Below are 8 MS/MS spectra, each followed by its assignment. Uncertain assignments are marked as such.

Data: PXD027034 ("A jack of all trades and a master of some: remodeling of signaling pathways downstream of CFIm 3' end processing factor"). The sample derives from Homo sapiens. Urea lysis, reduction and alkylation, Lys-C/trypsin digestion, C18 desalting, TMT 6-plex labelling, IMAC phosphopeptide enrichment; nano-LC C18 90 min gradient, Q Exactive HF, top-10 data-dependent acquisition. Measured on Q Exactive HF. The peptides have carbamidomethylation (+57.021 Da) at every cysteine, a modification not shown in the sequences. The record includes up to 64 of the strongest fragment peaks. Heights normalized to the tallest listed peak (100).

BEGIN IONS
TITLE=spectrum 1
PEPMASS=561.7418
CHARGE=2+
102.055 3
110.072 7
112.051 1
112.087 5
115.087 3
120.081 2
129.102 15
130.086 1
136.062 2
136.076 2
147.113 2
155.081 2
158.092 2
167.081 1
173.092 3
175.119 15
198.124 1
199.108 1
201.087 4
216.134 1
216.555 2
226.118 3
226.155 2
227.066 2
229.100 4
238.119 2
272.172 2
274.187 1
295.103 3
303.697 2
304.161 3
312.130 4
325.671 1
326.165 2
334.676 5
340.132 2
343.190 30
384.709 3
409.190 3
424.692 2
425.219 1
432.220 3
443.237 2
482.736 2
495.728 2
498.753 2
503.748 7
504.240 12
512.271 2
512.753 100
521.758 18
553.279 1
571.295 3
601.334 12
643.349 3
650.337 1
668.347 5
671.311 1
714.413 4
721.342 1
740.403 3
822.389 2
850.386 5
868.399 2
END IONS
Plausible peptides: not identified
Neutral mass: 1121.469 Da

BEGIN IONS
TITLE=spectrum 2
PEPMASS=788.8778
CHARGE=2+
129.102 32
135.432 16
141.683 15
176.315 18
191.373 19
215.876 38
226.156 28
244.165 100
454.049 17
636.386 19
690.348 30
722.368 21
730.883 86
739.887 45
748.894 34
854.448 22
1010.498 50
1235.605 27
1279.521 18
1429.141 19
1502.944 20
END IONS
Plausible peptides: no confident match
Neutral mass: 1575.741 Da

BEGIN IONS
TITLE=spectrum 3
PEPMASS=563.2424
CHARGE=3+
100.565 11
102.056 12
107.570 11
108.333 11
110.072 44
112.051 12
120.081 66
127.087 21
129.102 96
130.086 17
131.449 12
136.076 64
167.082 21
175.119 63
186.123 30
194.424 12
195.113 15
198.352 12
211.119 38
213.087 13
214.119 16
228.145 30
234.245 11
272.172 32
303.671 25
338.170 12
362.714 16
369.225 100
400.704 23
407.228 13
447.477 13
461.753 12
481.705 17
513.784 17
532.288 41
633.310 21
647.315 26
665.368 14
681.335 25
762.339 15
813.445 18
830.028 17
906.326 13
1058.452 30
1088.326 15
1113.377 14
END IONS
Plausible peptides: {"ARPATDS(ph)FDDYPPR": 0.55, "ARPAT(ph)DSFDDYPPR": 0.40}
Neutral mass: 1686.705 Da
Assigned peaks, assuming the first: 120.081 immonium F | 136.076 immonium Y | 175.119 y1 | 195.113 internal-PP | 211.119 b2-NH3 | 228.145 b2 | 272.172 y2 | 369.225 y3 | 532.288 y4 | 647.315 y5 | 681.335 b7-H3PO4 | 762.339 y6 | 1058.452 b10-H3PO4

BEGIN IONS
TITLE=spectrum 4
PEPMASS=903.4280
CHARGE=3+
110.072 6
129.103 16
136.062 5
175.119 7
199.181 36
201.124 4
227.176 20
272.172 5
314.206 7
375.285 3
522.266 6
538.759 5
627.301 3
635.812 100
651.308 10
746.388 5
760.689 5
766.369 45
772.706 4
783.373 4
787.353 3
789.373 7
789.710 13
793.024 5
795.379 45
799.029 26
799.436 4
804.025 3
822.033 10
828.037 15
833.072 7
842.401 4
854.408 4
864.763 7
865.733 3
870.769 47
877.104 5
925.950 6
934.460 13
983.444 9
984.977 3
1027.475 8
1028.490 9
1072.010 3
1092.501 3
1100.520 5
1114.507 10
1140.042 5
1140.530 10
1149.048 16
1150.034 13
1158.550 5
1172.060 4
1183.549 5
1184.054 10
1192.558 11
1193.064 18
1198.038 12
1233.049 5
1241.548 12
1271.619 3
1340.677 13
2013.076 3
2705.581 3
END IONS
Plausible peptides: {"IISPGSSTPSSTRS(ph)PPPGRDESYPR": 0.85, "IISPGSSTPSS(ph)TRSPPPGRDESYPR": 0.05}
Neutral mass: 2707.262 Da
Assigned peaks, assuming the first: 175.119 y1 | 199.181 a2 | 201.124 internal-IS | 227.176 b2 | 272.172 y2 | 314.206 b3 | 522.266 y4 | 538.759 y9^2 | 627.301 y11-NH3^2 | 635.812 y11^2 | 651.308 y5 | 799.029 y22^3 | 828.037 y23^3 | 865.733 y24^3 | 870.769 precursor-H3PO4^3 | 934.460 y17-H3PO4^2 | 983.444 y17^2 | 984.977 y18-H3PO4^2 | 1028.490 y19-H3PO4^2 | 1072.010 y20-H3PO4^2 | 1100.520 y21-H3PO4^2 | 1149.048 y22-H3PO4^2 | 1192.558 y23-H3PO4^2 | 1193.064 y23-H3PO4^2 13C | 1198.038 y22^2 | 1233.049 y23-NH3^2 | 1241.548 y23^2 | 1340.677 b14-H3PO4

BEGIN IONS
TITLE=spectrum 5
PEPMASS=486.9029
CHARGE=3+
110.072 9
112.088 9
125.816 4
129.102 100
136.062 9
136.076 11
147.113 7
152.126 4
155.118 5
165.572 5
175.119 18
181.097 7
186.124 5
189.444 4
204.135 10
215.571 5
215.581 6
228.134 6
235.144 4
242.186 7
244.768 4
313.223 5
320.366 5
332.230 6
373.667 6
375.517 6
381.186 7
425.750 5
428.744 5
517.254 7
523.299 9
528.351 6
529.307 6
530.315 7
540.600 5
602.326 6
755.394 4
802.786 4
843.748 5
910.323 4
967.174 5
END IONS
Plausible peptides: none found
Neutral mass: 1457.687 Da

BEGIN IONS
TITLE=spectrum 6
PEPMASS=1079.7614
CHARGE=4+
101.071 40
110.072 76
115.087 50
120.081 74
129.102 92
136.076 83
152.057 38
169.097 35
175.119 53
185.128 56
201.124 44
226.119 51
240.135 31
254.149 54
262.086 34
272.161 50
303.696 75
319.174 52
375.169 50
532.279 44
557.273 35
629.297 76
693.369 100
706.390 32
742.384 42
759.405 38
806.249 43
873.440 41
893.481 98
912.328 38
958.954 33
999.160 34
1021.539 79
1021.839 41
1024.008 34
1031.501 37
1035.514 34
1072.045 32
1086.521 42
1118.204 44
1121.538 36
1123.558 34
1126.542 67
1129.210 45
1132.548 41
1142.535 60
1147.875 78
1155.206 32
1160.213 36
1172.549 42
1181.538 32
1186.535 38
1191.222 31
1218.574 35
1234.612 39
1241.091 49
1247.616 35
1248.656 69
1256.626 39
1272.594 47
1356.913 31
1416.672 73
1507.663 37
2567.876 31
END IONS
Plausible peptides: not identified
Neutral mass: 4315.016 Da

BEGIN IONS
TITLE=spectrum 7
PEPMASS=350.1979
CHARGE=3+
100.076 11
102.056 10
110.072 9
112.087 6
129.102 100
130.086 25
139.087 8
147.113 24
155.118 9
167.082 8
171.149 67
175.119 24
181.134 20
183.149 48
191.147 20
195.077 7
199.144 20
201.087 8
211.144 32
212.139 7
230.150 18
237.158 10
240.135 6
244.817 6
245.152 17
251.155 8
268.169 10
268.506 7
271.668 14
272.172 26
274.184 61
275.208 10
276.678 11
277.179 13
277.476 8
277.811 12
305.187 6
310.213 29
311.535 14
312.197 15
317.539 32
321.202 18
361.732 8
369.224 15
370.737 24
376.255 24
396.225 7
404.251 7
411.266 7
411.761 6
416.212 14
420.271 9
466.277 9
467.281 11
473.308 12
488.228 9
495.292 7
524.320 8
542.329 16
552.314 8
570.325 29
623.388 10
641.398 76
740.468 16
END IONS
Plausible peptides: none found
Neutral mass: 1047.572 Da

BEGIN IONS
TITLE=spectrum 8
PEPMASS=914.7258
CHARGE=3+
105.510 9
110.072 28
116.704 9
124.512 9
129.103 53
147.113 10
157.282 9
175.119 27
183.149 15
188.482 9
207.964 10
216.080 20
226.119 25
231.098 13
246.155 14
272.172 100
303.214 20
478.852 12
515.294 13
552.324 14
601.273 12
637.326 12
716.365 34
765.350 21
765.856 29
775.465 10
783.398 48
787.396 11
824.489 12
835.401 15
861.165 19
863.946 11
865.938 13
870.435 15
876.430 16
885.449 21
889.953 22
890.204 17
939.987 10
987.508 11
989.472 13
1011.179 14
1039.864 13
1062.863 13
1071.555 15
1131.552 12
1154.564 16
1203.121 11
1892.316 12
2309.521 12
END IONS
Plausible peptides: none found
Neutral mass: 2741.156 Da